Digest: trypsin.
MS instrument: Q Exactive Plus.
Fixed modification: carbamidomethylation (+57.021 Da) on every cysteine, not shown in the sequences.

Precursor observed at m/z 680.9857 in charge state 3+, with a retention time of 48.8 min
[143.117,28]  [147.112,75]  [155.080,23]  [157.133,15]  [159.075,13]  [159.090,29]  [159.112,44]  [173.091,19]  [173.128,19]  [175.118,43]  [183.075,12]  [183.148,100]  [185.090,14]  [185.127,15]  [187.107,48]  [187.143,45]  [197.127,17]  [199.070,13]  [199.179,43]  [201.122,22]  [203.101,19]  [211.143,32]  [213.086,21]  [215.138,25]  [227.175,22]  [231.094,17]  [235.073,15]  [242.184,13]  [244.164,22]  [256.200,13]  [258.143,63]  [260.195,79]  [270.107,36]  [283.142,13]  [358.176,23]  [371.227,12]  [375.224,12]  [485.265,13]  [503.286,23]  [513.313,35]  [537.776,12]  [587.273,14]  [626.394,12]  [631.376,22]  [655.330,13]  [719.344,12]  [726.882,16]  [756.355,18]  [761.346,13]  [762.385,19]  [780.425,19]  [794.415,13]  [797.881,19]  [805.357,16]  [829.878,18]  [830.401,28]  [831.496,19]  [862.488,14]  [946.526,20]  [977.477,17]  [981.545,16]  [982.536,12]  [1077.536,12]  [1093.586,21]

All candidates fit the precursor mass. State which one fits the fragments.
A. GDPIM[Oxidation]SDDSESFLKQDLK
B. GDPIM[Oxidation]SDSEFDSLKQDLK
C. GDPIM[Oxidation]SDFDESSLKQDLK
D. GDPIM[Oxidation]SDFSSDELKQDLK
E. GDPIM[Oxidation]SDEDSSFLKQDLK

Best fit: B
The counts of b and y ions that match are 9 for A, 12 for B, 10 for C, 9 for D and 9 for E.

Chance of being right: 0.99
Labelled peaks: {"y1 +K": 147.112, "y2 +L": 260.195, "y3 +D": 375.224, "y4 +Q": 503.286, "y5 +K": 631.376, "y7 +SL": 831.496, "y8 +D": 946.526, "y9 +F": 1093.586, "y11^2 +SE": 655.330, "y13^2 +SD": 756.355, "y14^2 +M[Oxidation]": 829.878, "b3 +GDP": 270.107, "y2-H2O": 242.184, "y4-H2O": 485.265, "y14-CH4SO^2": 797.881, "int. PIM[Oxidation]": 358.176}